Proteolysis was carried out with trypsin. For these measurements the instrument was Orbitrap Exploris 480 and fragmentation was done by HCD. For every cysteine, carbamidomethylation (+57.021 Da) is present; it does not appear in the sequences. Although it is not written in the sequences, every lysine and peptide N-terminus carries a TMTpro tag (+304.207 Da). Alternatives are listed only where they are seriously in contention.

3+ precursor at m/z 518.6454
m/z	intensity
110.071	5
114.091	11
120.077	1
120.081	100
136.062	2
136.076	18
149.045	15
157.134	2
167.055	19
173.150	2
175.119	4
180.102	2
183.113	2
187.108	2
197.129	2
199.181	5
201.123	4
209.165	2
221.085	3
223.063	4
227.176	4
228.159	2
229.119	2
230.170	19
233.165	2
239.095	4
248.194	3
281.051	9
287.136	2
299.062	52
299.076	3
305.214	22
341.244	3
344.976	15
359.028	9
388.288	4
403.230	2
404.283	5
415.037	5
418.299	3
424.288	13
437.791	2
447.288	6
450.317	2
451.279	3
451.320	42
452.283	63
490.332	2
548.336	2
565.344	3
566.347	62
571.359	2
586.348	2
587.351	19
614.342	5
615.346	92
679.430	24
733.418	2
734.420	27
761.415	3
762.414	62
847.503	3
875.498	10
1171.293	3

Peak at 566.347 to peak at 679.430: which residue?
The step is 113.083; leucine or isoleucine (L/I) has residue mass 113.084 and matches it.

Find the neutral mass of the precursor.
Using (m/z − 1.00728) × 3, the mass is 1552.914 Da.

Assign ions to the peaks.
* 120.081 = F immonium
* 615.346 = b(2)
* 452.283 = b(1)
* 762.414 = b(3)
* 566.347 = y(2)
* 451.320 = y(1)
* 734.420 = a(3)
* 679.430 = y(3)
* 305.214 = cleaved tag
* 587.351 = a(2)
* 136.076 = Y immonium
* 424.288 = a(1)
* 875.498 = b(4)
* 199.181 = LL-CO internal
* 201.123 = LD-CO internal
* 227.176 = LL internal
* 847.503 = a(4)
* 229.119 = LD internal
* 548.336 = y(2)-H2O

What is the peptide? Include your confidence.
FYFLLDK [firm, 98%]

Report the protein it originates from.
Transmembrane protein 223 (TMEM223, A0PJW6), residues 176 to 182.

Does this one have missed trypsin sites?
Count: 0.

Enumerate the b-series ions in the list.
b1, b2, b3 and b4.

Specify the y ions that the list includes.
y1, y2 and y3.